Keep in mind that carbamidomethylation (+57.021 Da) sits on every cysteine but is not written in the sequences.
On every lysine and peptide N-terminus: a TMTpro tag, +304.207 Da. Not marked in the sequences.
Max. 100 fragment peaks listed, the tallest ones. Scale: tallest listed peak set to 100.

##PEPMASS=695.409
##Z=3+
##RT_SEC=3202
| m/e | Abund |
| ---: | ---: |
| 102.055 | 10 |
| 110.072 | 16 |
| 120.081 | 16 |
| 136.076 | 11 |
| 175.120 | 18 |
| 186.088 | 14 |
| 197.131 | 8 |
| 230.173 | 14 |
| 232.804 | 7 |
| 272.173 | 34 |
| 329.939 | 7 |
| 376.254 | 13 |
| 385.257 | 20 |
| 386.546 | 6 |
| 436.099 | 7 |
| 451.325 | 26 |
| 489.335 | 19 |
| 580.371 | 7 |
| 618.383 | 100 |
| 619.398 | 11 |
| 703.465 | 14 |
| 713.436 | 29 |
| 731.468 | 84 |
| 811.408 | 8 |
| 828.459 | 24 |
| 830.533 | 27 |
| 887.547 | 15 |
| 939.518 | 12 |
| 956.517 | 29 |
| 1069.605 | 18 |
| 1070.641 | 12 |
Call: ALELVGQLQDQTVLPR (99%)
PTMs: only the fixed ones | Share of listed intensity explained: 74% | From protein: Huntingtin-interacting protein 1-related protein (Hip1r, Q9JKY5) | Organism: Mus musculus | Residues whose order the peaks leave open: Q11-V13
Matched peaks:
ion	m/z
y1+	175.120
y2+	272.173
y3+	385.257
y6+	713.436
y7+	828.459
y8+	956.517
y9+	1069.605
b1+	376.254
b2+	489.335
b3+	618.383
b4+	731.468
b5+	830.533
b6+	887.547
a4+	703.465
int. GQ	186.088
E immonium	102.055

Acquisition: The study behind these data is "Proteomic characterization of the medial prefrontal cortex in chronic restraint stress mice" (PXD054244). The material is from Mus musculus. Sample details: material: medial prefrontal cortex. The digesting enzyme was trypsin. Mass spectrometer: Orbitrap Fusion Lumos.